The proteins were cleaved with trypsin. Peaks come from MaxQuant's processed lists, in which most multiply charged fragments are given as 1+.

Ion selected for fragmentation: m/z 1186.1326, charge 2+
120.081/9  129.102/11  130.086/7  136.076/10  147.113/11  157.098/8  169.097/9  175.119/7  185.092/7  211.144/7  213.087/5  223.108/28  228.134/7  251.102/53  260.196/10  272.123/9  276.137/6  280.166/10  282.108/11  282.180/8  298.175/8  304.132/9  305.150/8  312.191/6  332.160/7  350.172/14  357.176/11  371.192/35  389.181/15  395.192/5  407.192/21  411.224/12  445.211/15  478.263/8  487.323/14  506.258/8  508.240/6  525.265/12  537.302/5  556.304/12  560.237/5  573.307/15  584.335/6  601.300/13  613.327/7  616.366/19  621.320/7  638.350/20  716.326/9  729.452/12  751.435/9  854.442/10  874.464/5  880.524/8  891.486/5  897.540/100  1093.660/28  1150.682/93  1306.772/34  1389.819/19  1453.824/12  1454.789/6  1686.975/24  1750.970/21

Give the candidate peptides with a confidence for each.
1. SYVGVDPSIM(+15.99)GVGPVPAIENLLK: 99%

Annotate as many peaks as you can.
y1-H2O = 129.102, y1-NH3 = 130.086, Imm-Y = 136.076, y1 = 147.113, VG internal = 157.098, PA internal = 169.097, PS internal = 185.092, DP internal = 213.087, a2 = 223.108, NL internal = 228.134, b2 = 251.102, y2 = 260.196, GVD internal = 272.123, PSI-H2O internal = 280.166, PAI internal = 282.180, PSI internal = 298.175, M(+15.99)GV internal = 304.132, b3-H2O = 332.160, b3 = 350.172, IEN internal = 357.176, VGVD internal = 371.192, b4-H2O = 389.181, b4 = 407.192, PAIE internal = 411.224, PSIM(+15.99) internal = 445.211, a5 = 478.263, y4 = 487.323, b5 = 506.258, PAIEN internal = 525.265, PSIM(+15.99)GV internal = 601.300, y5 = 616.366, PAIENL internal = 638.350, y6 = 729.452, y8 = 897.540, y10 = 1093.660, y11 = 1150.682, y13 = 1306.772, y17-CH4SO = 1686.975, y17 = 1750.970

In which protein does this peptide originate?
3-ketoacyl-CoA thiolase, mitochondrial-like (LOC118265763, A0A9R0CZF8, Spodoptera frugiperda), residues 283 to 305 (not unique: other genes encoding it, 2).

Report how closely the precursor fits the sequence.
The calculated value is m/z 1186.1325, and the resulting error is +0.1 ppm.

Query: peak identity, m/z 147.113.
The peak at m/z 147.113 is the ion y1, which here means the last residue (K), charge 1+.

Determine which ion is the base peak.
The peak at m/z 897.540 is y8: the last 8 residues (PAIENLLK), charge 1+.